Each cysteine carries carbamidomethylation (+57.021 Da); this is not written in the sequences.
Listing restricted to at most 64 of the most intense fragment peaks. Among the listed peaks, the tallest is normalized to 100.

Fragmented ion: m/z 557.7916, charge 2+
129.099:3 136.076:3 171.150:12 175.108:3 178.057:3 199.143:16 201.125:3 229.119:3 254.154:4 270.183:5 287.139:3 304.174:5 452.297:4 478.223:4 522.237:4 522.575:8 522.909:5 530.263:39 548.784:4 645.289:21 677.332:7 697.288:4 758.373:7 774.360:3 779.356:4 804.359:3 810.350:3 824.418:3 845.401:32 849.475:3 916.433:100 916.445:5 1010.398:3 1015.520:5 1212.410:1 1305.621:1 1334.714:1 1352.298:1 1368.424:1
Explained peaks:
mz,ion
171.150,a2
199.143,b2
201.125,int(SI)
229.119,int(ID)
270.183,b3
287.139,y2-NH3
452.297,b5-H2O
530.263,y4
548.784,parent-H2O 2+
645.289,y5
758.373,y6
845.401,y7
916.433,y8
1015.520,y9
What it could be:
* VVASIDPEER (99%)
PTMs: none; Precursor mass error: +1.8 ppm; Explained intensity: 75%; Bonds covered: 6 of 9; From protein: Dickkopf like acrosomal protein 1 (DKKL1, A0A8D0S764); Precursor neutral mass: 1113.569 Da

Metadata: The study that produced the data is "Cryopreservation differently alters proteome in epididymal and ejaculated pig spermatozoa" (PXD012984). The sample originates from Sus scrofa domesticus. The study compares the proteome of fresh and frozen-thawed boar spermatozoa taken from the cauda epididymis and from the ejaculate of the same boars, which differ in how well they survive freezing. Four sperm sources (fresh and frozen-thawed, epididymal and ejaculated) were quantified by SWATH with three technical replicates each. Experimental condition: material: spermatozoa. Digestion enzyme: trypsin. The mass spectrometer was TripleTOF 5600.